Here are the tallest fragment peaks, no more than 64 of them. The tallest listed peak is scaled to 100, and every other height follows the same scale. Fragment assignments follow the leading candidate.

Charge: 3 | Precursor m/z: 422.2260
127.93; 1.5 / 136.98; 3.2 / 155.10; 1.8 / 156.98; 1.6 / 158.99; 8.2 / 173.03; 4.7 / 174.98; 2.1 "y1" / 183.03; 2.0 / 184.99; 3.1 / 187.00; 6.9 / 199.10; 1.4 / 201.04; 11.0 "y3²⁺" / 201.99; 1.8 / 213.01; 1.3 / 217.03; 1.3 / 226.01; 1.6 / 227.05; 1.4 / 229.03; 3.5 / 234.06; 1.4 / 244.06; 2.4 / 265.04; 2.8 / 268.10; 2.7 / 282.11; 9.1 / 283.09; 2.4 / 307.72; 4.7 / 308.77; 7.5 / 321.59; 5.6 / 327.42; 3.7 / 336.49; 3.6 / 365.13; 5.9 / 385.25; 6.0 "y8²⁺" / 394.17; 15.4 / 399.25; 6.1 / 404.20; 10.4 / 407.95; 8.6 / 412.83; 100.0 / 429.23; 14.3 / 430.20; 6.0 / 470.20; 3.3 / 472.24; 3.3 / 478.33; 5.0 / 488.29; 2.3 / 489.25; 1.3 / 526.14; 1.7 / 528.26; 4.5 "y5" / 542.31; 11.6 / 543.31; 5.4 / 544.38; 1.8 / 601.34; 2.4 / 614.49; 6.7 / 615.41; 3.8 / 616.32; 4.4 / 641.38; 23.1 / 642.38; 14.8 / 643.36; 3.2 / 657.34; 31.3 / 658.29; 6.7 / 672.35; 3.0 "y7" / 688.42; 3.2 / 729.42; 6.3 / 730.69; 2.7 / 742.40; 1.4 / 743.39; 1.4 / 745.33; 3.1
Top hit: (-17.03)-QVLTAPGSAGQPR
Probability: 90%
Alternatives: none
Precursor mass error: -0.8 ppm
Protein match: Kelch domain-containing protein 4 (KLHDC4, Q8TBB5)
Organism: Homo sapiens
Observed mass: 1263.656 Da
Order not fixed by the main ion series: Q1-A5, G7-S8, A9-G10, Q11-P12

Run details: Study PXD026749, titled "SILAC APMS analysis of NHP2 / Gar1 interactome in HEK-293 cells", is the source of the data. organism=Homo sapiens. Sample conditions: strain: HEK293 Flp-In T-REx; material: GFP-Trap immunoprecipitate from whole-cell extract; treatment: doxycycline induction of GFP-tagged bait; time: 3 h induction; extract: SDS-PAGE gel slices, in-gel trypsin digest; mixed silac conditions: parental control cells (light), GFP-NHP2 (medium), GFP-GAR1 (heavy). Protein cleavage by trypsin. Instrument used: LTQ Orbitrap Elite. Fragment m/z values are accurate only to about 0.5.